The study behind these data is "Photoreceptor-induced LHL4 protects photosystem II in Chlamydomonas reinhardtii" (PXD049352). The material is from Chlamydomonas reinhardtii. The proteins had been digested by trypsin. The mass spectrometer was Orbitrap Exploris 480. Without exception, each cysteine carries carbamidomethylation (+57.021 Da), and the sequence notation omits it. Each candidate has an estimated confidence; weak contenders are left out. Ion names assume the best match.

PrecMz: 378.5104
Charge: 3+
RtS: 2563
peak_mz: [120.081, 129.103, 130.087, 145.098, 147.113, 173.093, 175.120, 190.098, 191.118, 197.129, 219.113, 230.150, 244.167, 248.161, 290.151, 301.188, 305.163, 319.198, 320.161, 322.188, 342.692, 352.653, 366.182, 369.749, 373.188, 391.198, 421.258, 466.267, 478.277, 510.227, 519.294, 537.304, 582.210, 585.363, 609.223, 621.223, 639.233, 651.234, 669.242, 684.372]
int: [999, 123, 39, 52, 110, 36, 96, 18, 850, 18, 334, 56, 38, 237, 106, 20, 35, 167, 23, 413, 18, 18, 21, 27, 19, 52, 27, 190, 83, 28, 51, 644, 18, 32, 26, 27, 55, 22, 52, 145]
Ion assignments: 120.081 (F immonium), 175.120 (y(1)), 305.163 (y(2)-NH3), 322.188 (y(2)), 352.653 (y(6)²⁺), 421.258 (y(3)), 478.277 (y(4))
Call: STLQSDGVFR with an aluminium ion in place of three protons (+23.958 Da) (unlocalised) (90%)
Organism: Chlamydomonas reinhardtii